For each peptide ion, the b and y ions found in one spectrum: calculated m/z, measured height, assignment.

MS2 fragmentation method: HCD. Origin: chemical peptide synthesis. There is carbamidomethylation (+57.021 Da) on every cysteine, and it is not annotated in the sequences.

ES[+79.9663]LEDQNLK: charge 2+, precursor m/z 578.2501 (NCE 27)
147.113 28 y1
260.197 14 y2
297.048 5 b2
373.688 3 y6^2+
374.240 19 y3
410.132 1 b3
430.230 4 y7^2+
502.298 22 y4
617.325 100 y5
746.368 81 y6
859.452 11 y7
1026.450 2 y8

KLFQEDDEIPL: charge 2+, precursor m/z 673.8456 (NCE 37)
132.102 2 y1
229.155 100 y2
389.255 1 b3
517.313 1 b4
646.356 2 b5
761.383 2 b6
876.410 7 b7
1005.452 11 b8
1118.536 4 b9

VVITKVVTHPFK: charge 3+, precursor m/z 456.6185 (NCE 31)
147.113 16 y1
199.144 42 b2
264.650 3 y4^2+
294.181 8 y2
312.228 2 b3
364.708 2 y6^2+
391.234 53 y3
414.242 3 y7^2+
478.290 42 y8^2+
489.311 2 b9^2+
528.293 5 y4
528.814 61 y9^2+
541.371 7 b5
585.356 100 y10^2+
629.341 23 y5
634.890 39 y11^2+
640.439 3 b6
728.409 48 y6
827.477 53 y7
955.572 21 y8
1056.620 12 y9

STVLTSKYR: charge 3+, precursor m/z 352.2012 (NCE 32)
175.119 26 y1
189.087 13 b2
277.158 6 y4^2+
327.682 14 y5^2+
338.182 22 y2
384.224 15 y6^2+
433.758 3 y7^2+
466.277 16 y3
553.309 50 y4
654.357 100 y5
767.441 43 y6

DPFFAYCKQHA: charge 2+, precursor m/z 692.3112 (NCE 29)
213.087 34 b2
227.114 27 y2
355.172 8 y3
360.155 71 b3
403.684 2 y6^2+
439.203 5 y7^2+
483.267 11 y4
507.224 23 b4
512.737 19 y8^2+
578.261 22 b5
579.258 5 b9^2+
586.271 22 y9^2+
634.798 100 y10^2+
643.298 23 y5
647.787 11 b10^2+
741.324 6 b6
806.361 47 y6
877.398 67 y7
901.355 2 b7
1024.467 50 y8
1029.450 2 b8
1157.508 7 b9
1171.535 15 y9

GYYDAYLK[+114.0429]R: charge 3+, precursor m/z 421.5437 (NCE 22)
175.119 9 y1
221.092 24 b2
265.674 4 y3^2+
347.206 12 y4^2+
382.724 13 y5^2+
384.155 3 b3
417.257 35 y2
440.238 17 y6^2+
499.182 3 b4
521.769 100 y7^2+
530.341 53 y3
570.219 7 b5
603.301 2 y8^2+
693.404 32 y4
733.283 3 b6
764.441 40 y5
879.468 16 y6

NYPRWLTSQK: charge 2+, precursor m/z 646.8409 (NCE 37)
147.113 69 y1
275.171 14 y2
278.114 23 b2
362.203 34 y3
375.166 4 b3
415.719 1 b6^2+
463.251 21 y4
508.288 37 y8^2+
531.267 28 b4
573.788 1 b9^2+
576.335 6 y5
589.819 8 y9^2+
717.347 19 b5
762.414 9 y6
830.431 30 b6
918.516 6 y7
931.478 32 b7
1015.568 100 y8
1018.510 34 b8
1146.569 24 b9
1178.632 2 y9

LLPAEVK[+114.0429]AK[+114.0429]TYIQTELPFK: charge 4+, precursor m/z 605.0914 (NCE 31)
147.113 21 y1
227.175 76 b2
294.181 9 y2
391.234 78 y3
504.318 26 y4
518.284 5 y12^3+
620.335 7 y10^2+
633.361 19 y5
731.063 100 y17^3+
734.408 73 y6
741.404 7 y11^2+
862.467 68 y7
897.991 16 y13^2+
947.525 10 y14^2+
975.551 39 y8
1012.047 11 y15^2+
1047.565 10 y16^2+
1138.614 20 y9
1239.662 19 y10

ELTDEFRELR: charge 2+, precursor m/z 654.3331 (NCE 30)
175.119 40 y1
243.134 14 b2
288.203 100 y2
360.711 26 y5^2+
417.246 9 y3
425.233 99 y6^2+
482.746 7 y7^2+
533.270 12 y8^2+
589.812 63 y9^2+
891.421 11 b7
964.485 4 y7
1020.463 61 b8
1133.547 20 b9

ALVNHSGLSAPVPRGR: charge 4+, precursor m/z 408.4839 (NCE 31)
130.085 4 y3^3+
175.119 5 y1
185.128 18 b2
232.140 1 y2
243.151 1 y4^2+
341.211 18 y6^2+
376.730 7 y7^2+
411.899 37 y12^3+
420.246 21 y8^2+
449.913 22 y13^3+
476.788 8 y9^2+
482.936 18 y14^3+
485.294 10 y4
505.299 51 y10^2+
520.630 6 y15^3+
548.815 100 y11^2+
617.344 24 y12^2+
674.366 11 y13^2+
681.415 8 y6
839.485 1 y8

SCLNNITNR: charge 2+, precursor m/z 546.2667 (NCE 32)
175.119 10 y1
248.070 92 b2
289.162 14 y2
361.154 8 b3
390.210 60 y3
475.197 4 b4
502.751 5 y8^2+
503.294 26 y4
589.240 3 b5
617.337 42 y5
702.324 3 b6
731.379 98 y6
844.464 100 y7

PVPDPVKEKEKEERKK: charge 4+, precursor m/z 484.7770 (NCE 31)
147.113 7 y1
197.128 26 b2
275.208 2 y2
409.208 7 b4
444.593 1 y10^3+
473.769 2 y7^2+
506.261 3 b5
509.967 59 y12^3+
537.817 3 y8^2+
548.309 5 y13^3+
560.352 3 y4
580.660 100 y14^3+
602.338 7 y9^2+
613.683 7 y15^3+
666.386 17 y10^2+
689.394 3 y5
715.920 5 y11^2+
764.446 43 y12^2+
817.489 1 y6
821.960 8 y13^2+
870.486 2 y14^2+